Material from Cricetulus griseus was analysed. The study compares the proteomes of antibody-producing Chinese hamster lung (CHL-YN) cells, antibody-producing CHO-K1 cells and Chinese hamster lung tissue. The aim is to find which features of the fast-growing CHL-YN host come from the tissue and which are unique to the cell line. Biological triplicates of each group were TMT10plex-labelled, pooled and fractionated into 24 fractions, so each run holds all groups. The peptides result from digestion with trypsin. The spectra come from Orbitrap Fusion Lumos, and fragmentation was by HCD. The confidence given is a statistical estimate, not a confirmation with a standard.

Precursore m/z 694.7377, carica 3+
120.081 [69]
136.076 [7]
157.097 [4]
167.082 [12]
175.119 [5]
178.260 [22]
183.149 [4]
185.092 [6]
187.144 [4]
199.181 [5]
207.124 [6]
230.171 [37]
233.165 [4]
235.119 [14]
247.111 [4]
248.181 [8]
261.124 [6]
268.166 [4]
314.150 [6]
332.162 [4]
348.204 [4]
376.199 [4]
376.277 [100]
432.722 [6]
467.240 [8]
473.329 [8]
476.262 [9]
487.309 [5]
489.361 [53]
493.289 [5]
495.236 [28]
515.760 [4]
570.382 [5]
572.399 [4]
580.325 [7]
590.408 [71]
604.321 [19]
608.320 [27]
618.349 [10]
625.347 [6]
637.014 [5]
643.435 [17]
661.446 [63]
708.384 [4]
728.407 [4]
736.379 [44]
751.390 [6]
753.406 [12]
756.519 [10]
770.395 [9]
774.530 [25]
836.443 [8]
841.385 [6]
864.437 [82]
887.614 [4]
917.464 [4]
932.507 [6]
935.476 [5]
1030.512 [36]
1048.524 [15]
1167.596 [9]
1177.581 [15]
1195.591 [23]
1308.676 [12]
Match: (+42.01)-AFPHLQQPSFLLATLK(+229.16)
Conf.: 99%
Chemical formula: C97[13C]4H157N22[15N]O24
Theoretical neutral mass: 2081.1876 Da
Precursor mass error: +1.7 ppm
Matched intensity: 84%
Cleavages seen: 12 of 15
Stretches of unproven order: A1-F2, P3-H4, P8-S9
Fragment assignments: 376.277 [y1 +K(+229.16)] | 489.361 [y2 +L] | 590.408 [y3 +T] | 661.446 [y4 +A] | 774.530 [y5 +L] | 887.614 [y6 +L] | 261.124 [b2 +(+42.01)-AF] | 495.236 [b4 +PH] | 608.320 [b5 +L] | 736.379 [b6 +Q] | 864.437 [b7 +Q] | 432.722 [b7^2] | 1048.524 [b9 +PS] | 1195.591 [b10 +F] | 1308.676 [b11 +L] | 572.399 [y3-H2O] | 643.435 [y4-H2O] | 756.519 [y5-H2O] | 1030.512 [b9-H2O] | 515.760 [b9-H2O^2] | 1177.581 [b10-H2O] | 467.240 [a4] | 580.325 [a5] | 708.384 [a6] | 836.443 [a7] | 1167.596 [a10] | 157.097 [internal-PS-CO] | 167.082 [internal-PS-H2O] | 185.092 [internal-PS] | 207.124 [internal-PH-CO] | 235.119 [internal-PH] | 314.150 [internal-PSF-H2O] | 332.162 [internal-PSF] | 348.204 [internal-PHL] | 476.262 [internal-PHLQ] | 604.321 [internal-PHLQQ] | 120.081 [imm(F)] | 230.171 [tag ion]